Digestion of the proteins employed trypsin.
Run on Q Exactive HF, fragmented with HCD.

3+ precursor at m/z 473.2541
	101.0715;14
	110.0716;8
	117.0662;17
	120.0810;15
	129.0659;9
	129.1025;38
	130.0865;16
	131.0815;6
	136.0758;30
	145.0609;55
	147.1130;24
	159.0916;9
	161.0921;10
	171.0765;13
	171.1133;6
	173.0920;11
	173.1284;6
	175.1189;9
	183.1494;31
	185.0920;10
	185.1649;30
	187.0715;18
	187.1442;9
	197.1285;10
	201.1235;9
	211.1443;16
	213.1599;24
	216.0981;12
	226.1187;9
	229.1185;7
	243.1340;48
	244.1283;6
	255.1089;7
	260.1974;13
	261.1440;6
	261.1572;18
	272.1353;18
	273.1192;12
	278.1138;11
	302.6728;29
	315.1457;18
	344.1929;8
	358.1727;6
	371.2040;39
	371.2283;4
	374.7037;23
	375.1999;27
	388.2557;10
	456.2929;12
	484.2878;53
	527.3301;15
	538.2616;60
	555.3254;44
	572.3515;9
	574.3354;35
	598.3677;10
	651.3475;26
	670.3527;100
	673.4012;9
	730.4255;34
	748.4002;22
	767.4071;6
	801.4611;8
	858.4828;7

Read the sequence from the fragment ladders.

Precursor m/z 473.2541 at 3+ works out to 1416.740 Da neutral mass.

In the y series, reading runs from the C-terminus and begins at water plus a proton (19.018):
y1 147.1130: +128.0952 = K
y2 261.1572: +114.0442 = N
y3 375.1999: +114.0427 = N
y4 538.2616: +163.0617 = Y
y5 651.3475: +113.0859 = L/I
y6 748.4002: +97.0527 = P
Remainder from the last y ion to MH+: 669.35 = residues not identified by this step

Here is the b series, read from the N-terminus and starting from a proton (1.007):
b2 272.1353: +271.1280 = a mass that would fit D + R
b3 371.2040: +99.0687 = V
b4 484.2878: +113.0838 = L/I
b5 555.3254: +71.0376 = A
b6 670.3527: +115.0273 = D
b7 767.4071: +97.0544 = P

These singly charged ions give only part of the sequence: [271.1280]VLADPLYNNK. Mass does not tell L from I, so L stands for either.

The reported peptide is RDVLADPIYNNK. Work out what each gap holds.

271.1280 Da is RD, whose residues add up to 271.128.
Its calculated mass is 1416.736 Da, and the precursor gives 1416.740.

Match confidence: confident, 99%
Assigned peaks: y_1-H2O at 129.1025 | y_1-NH3 at 130.0865 | y_2(2+) at 131.0815 | Y immonium at 136.0758 | y_1 at 147.1130 | int PI-CO at 183.1494 | int VL-CO at 185.1649 | int AD at 187.0715 | int PI at 211.1443 | int VL at 213.1599 | y_2-NH3 at 244.1283 | b_2-NH3 at 255.1089 | y_2 at 261.1572 | b_2 at 272.1353 | int YN at 278.1138 | y_3-NH3 at 358.1727 | b_3 at 371.2040 | y_6(2+) at 374.7037 | y_3 at 375.1999 | a_4 at 456.2929 | b_4 at 484.2878 | a_5 at 527.3301 | y_4 at 538.2616 | b_5 at 555.3254 | y_5 at 651.3475 | b_6 at 670.3527 | y_6 at 748.4002 | b_7 at 767.4071